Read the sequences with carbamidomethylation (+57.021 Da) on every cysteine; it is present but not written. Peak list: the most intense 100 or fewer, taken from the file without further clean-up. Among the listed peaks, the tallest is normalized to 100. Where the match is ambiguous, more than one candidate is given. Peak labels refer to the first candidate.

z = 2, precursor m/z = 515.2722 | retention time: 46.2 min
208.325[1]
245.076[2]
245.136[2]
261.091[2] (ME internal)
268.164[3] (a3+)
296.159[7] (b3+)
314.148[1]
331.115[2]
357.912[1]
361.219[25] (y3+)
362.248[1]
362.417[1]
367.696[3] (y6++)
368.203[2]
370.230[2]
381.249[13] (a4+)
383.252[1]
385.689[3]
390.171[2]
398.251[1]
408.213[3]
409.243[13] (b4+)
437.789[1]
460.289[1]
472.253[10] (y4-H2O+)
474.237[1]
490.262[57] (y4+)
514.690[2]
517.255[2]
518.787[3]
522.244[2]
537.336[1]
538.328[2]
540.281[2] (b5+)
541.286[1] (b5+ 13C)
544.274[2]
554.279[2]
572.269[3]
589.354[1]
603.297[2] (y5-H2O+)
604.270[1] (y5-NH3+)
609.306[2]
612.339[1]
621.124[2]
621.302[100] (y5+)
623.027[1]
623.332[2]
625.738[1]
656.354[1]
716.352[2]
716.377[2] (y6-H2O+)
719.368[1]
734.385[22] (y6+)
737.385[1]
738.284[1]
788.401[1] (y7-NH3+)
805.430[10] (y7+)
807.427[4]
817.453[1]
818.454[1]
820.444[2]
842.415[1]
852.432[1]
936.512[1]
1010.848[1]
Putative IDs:
1) [-17.0265]-QIALMESVR, 0.99
Chemical formula: C44H76N12O14S; Monoisotopic mass: 1028.5325 Da; Explained intensity: 79%; Cleavages seen: 5 of 8; Protein's organism: Caulobacter vibrioides; Observed mass: 1028.530 Da

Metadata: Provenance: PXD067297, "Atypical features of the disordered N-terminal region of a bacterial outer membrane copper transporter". The sample was taken from Caulobacter vibrioides NA1000. Sample details: strain: NA1000; medium: PYE. The protein sample was treated with trypsin for digestion. The instrument used was timsTOF Pro.